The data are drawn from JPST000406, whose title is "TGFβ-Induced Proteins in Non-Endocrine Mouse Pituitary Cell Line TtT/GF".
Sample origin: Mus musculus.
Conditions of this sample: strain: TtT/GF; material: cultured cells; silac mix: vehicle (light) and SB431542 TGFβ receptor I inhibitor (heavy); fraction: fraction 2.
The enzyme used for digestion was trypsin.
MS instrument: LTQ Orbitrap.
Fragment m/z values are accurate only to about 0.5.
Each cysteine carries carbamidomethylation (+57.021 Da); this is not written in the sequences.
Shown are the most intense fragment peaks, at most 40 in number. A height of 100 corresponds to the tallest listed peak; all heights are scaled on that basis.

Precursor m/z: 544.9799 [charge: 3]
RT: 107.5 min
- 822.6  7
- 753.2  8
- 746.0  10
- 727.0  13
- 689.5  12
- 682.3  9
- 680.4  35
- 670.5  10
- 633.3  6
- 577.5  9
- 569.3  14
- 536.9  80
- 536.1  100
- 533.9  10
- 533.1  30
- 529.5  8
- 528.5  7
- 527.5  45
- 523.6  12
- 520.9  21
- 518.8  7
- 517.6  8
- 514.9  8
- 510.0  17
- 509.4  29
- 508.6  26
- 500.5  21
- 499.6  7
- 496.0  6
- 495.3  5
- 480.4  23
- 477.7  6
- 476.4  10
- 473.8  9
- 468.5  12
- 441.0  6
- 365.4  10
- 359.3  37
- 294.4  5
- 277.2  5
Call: AALLAELASLEADALR[+6.0201] (confidence 0.99)
PTMs: a heavy SILAC label on R16
Elemental formula: C65[13C]6H123N19O24
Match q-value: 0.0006
Protein: UDP-N-acetylhexosamine pyrophosphorylase-like protein 1 (Uap1l1, Q3TW96)
Protein positions: 32-47
Taxon: Mus musculus
Assignments: 294.4: y2+, 365.4: y3+, 480.4: y4+, 680.4: y6+, 441.0: y8++, 476.4: y9++, 633.3: y12++, 689.5: y13++, 746.0: y14++, 569.3: b6+, 682.3: b7+, 577.5: b12++, 670.5: b14++, 727.0: b15++, 277.2: y2-NH3+, 822.6: b9-H2O+, 468.5: b10-H2O++, 533.1: y10++ or b11-H2O++